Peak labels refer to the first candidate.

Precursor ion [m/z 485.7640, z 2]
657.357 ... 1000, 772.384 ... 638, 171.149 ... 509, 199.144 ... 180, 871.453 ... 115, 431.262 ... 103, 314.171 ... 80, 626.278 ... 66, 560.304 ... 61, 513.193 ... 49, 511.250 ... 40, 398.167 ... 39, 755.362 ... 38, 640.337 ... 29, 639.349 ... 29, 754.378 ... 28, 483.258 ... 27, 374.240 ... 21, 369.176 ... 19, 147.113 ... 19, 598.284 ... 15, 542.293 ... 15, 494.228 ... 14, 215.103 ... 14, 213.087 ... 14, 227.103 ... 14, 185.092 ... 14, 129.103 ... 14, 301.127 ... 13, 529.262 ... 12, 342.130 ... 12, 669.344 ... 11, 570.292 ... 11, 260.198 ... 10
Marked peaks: 657.357: y6 | 772.384: y7 | 171.149: a2 | 199.144: b2 | 871.453: y8 | 431.262: y4 | 314.171: b3 | 560.304: y5 | 511.250: int. PEGNL | 398.167: int. PEGN | 755.362: y7-NH3 | 639.349: y6-H2O | 754.378: y7-H2O | 374.240: y3 | 147.113: y1 | 542.293: y5-H2O | 215.103: int. VD | 213.087: int. DP | 227.103: int. PE | 185.092: int. DP-CO | 129.103: y1-H2O | 342.130: int. DPE | 260.198: y2
What it could be: {"VVDPEGNLK": "almost certain"}
Modified residues: none
Explained intensity: 92%
Backbone bonds with an ion: 8 of 8
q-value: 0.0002
Neutral mass: 969.513 Da
Residues the ladder does not order: none

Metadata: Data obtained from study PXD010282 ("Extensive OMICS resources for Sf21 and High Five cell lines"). Organisms in this study: Spodoptera frugiperda and Trichoplusia ni. Sample conditions: strain: High Five; material: cells; extract: tryptic peptides, high pH reversed-phase prefractionated; method: MaxQuant Andromeda peak list, HCD FTMS. Enzyme: trypsin. The peak lists were processed by MaxQuant, which moves fragments of known charge to their 1+ m/z.